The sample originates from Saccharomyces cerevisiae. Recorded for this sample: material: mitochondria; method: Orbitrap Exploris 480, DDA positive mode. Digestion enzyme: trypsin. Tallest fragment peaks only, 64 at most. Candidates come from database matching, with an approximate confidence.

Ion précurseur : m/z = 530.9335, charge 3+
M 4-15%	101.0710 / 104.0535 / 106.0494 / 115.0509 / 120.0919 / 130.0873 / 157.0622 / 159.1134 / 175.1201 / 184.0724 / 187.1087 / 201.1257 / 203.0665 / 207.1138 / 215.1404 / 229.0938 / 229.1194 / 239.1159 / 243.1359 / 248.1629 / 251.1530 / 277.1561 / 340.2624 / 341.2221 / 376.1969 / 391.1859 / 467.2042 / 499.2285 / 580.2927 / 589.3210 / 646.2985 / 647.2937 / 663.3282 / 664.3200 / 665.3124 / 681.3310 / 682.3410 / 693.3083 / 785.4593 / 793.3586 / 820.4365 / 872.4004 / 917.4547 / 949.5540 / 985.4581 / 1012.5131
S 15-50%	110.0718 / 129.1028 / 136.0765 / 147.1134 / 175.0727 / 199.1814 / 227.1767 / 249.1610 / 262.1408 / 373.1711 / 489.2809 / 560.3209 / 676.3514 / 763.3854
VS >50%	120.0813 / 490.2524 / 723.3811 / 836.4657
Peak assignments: 147.1134 = y1 +K; 262.1408 = y2 +D; 391.1859 = y3 +E; 490.2524 = y4 +V; 589.3210 = y5 +V; 676.3514 = y6 +S; 763.3854 = y7 +S; 229.0938 = b2 +NN; 467.2042 = b4 +TH; 580.2927 = b5 +L; 681.3310 = b6 +T; 129.1028 = y1-H2O; 130.0873 = y1-NH3; 373.1711 = y3-H2O; 663.3282 = b6-H2O; 110.0718 = immonium H; 120.0813 = immonium F
Best candidate: NNTHLTFSSVVEDK 90%
PTMs: none
Theoretical neutral mass: 1589.7686 Da
Mass error: +6.4 ppm
Explained intensity: 39%
Bond coverage: 11 of 13
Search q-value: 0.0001
Species: Saccharomyces cerevisiae
Residues whose order the peaks leave open: T3-H4